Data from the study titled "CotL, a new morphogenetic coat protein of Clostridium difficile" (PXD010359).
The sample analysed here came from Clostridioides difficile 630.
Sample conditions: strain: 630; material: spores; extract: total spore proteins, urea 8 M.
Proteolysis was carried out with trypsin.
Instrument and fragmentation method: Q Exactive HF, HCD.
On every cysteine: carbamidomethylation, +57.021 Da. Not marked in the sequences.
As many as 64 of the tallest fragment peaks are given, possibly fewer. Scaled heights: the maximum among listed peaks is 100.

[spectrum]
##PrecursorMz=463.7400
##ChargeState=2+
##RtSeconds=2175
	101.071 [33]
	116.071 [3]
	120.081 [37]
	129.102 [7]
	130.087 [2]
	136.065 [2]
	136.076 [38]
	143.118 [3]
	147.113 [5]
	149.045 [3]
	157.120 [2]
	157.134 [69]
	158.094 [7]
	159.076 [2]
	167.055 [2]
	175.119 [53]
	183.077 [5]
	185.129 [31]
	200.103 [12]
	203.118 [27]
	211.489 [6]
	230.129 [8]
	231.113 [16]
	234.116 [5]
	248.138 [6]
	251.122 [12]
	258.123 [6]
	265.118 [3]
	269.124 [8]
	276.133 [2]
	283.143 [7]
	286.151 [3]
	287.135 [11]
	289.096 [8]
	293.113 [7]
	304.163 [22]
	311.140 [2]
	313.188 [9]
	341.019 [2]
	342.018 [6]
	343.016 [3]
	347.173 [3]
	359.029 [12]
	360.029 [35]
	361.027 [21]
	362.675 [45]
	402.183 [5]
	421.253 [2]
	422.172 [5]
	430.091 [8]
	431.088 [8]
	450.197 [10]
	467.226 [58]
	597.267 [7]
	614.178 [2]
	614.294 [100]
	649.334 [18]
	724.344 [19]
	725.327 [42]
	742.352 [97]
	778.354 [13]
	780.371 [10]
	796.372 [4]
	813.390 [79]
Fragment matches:
ion	m/z
y(4)	614.294
y(5)	742.352
y(6)	813.390
a(2)	157.134
y(3)	467.226
y(1)	175.119
y(5)-H2O²⁺	362.675
y(5)-NH3	725.327
Imm-Y	136.076
Imm-F	120.081
Imm-Q	101.071
b(2)	185.129
y(2)	304.163
y(5)-H2O	724.344
internal AQ	200.103
y(2)-NH3	287.135
y(3)-NH3	450.197
b(3)	313.188
y(1)-NH3	158.094
internal FY-CO	283.143
y(4)-NH3	597.267
internal YE	293.113
internal QF-CO	248.138
internal YE-CO	265.118
internal AQF	347.173
y(2)-H2O	286.151
internal QF	276.133
internal FY	311.140
ID: LAQFYER - almost certain
Theoretical neutral mass: 925.4658 Da; Error: -0.3 ppm; Matched intensity: 74%; Protein match: V-type ATP synthase alpha chain (atpA, Q184E7); Organism: Clostridioides difficile